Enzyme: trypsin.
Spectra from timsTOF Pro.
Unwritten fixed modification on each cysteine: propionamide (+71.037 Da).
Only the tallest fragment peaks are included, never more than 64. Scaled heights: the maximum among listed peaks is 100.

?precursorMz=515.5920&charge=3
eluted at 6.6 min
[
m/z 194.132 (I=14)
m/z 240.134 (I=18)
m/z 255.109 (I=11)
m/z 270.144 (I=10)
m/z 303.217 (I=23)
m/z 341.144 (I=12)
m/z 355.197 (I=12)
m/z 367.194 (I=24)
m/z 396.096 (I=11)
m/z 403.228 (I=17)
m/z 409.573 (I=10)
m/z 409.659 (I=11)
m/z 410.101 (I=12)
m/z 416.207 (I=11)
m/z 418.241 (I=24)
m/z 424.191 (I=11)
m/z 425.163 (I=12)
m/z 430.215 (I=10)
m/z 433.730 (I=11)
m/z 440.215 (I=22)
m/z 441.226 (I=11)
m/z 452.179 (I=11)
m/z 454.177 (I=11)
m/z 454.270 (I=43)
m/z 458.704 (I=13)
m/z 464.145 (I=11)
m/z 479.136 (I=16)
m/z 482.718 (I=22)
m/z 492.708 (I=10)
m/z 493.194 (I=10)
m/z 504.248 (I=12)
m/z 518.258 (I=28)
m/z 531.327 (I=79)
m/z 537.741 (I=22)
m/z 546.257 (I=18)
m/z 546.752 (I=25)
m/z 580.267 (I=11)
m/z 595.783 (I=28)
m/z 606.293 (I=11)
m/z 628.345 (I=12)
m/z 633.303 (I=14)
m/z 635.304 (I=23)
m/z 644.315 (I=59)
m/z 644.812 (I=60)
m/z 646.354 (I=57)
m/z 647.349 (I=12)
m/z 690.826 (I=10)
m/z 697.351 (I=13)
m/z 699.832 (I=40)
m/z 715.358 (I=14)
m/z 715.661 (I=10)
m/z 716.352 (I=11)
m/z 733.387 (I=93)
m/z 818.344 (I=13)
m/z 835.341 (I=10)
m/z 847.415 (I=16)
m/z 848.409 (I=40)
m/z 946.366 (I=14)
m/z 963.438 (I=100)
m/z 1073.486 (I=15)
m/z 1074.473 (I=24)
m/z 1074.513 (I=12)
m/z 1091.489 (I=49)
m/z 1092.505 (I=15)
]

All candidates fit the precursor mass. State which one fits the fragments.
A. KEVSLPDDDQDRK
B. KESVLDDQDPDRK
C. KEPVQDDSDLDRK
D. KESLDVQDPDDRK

C
Matched b and y fragment ions: 4 for A, 4 for B, 16 for C and 4 for D.

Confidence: high
Ions assigned: 240.134 [b_2-H2O], 303.217 [y_2], 355.197 [b_3], 367.194 [y_6++], 418.241 [y_3], 440.215 [internal PVQD], 454.270 [b_4], 531.327 [y_4], 537.741 [y_9-NH3++], 546.257 [y_9++], 595.783 [y_10++], 628.345 [y_5-H2O], 635.304 [y_11-H2O++], 644.315 [y_11++], 644.812 [y_11++ iso1], 646.354 [y_5], 690.826 [b_12-H2O++], 697.351 [b_6], 699.832 [b_12++], 716.352 [y_6-NH3], 733.387 [y_6], 848.409 [y_7], 963.438 [y_8], 1073.486 [y_9-H2O], 1074.473 [y_9-NH3], 1091.489 [y_9]